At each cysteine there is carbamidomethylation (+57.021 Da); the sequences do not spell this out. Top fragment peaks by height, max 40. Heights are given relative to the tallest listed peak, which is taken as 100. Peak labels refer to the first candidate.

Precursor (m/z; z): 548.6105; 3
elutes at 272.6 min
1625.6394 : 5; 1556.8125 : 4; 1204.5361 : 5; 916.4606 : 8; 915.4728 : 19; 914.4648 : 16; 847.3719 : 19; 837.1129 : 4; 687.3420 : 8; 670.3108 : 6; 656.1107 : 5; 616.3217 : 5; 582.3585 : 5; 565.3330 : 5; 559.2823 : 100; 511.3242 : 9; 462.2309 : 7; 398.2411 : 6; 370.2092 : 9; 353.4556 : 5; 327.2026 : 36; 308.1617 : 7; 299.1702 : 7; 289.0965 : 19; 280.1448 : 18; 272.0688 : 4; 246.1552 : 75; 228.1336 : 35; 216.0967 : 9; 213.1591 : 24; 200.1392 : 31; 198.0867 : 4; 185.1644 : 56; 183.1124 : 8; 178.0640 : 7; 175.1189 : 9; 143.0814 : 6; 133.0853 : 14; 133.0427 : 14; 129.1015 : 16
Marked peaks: 175.12 -> y1+ +R | 246.16 -> y2+ +A | 462.23 -> y4+ +TD | 559.28 -> y5+ +P | 280.14 -> y5++ | 687.34 -> y6+ +Q | 847.37 -> y7+ +C | 1204.54 -> y11+ | 213.16 -> b2+ +VI | 327.20 -> b3+ +N | 511.32 -> b5+ +IA | 582.36 -> b6+ +A | 670.31 -> y6-NH3+ | 565.33 -> b6-NH3+ | 185.16 -> a2+ | 143.08 -> internal AA | 198.09 -> internal SQ-H2O | 200.14 -> internal IN-CO | 216.10 -> internal SQ | 228.13 -> internal IN | 289.10 -> internal QC | 299.17 -> internal NIA | 370.21 -> internal NIAA | 133.04 -> immonium C(cam)
Rank 1: VINIAASQCQPTDAR (0.99)
Mods: only the fixed ones; Formula: C67H114N22O24S; Error: -0.0 ppm; Matched intensity: 79%; Protein: Aminopeptidase (TRIADDRAFT_20166, B3RHX4); Residues: 155-169; Measured neutral mass: 1642.810 Da; Order not fixed by the main ion series: V1-I2, S7-Q8, T12-D13

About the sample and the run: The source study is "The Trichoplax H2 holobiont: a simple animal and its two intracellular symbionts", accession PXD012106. Species of origin: Trichoplax sp. H2. Sample details: material: whole animals. For digestion, trypsin was used. Which instrument and fragmentation? Q Exactive and HCD.